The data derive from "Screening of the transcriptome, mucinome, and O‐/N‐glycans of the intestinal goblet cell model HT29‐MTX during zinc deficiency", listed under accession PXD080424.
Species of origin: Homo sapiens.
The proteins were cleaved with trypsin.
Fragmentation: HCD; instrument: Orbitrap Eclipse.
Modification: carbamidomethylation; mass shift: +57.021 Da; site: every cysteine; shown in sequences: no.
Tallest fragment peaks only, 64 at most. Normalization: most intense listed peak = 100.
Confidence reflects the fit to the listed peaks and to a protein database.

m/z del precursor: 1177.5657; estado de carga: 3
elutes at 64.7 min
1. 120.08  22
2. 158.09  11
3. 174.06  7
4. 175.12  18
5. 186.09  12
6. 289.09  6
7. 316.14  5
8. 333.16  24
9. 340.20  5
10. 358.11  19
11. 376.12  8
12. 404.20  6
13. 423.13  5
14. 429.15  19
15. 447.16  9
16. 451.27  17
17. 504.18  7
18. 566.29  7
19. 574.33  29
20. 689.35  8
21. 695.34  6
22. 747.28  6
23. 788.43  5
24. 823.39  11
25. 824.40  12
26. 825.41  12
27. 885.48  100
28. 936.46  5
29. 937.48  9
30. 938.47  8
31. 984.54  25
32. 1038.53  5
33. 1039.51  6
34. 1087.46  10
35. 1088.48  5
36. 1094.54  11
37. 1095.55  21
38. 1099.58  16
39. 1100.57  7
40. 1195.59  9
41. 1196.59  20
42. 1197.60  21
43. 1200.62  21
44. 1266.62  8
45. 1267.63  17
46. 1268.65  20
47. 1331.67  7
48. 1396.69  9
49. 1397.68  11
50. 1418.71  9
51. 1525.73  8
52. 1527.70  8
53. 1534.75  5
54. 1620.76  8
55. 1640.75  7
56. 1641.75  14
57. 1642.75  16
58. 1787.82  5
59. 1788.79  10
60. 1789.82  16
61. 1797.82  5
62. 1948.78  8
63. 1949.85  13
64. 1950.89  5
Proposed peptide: (ac)-MDSAGQDINLNSPNKGLLSDSMTDVPVDTGVAAR - confident, 99%
Modifications: acetylation on the N-terminus
Molecular formula: C145H240N42O56S2
Theoretical neutral mass: 3529.6665 Da
Precursor error: +2.5 ppm
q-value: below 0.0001
Measured neutral mass: 3529.675 Da
Fragment assignments:
175.12 → y1 +R
574.33 → y6
689.35 → y7 +D
788.43 → y8 +V
885.48 → y9 +P
984.54 → y10 +V
1099.58 → y11 +D
1200.62 → y12 +T
1331.67 → y13 +M
1418.71 → y14 +S
1620.76 → y16 +SD
174.06 → b1 +(ac)-M
289.09 → b2 +D
376.12 → b3 +S
447.16 → b4 +A
504.18 → b5 +G
747.28 → b7 +QD
1087.46 → b10 +INL
1797.82 → b17
158.09 → y1-NH3
358.11 → b3-H2O
429.15 → b4-H2O
186.09 → internal-GQ
340.20 → internal-PNK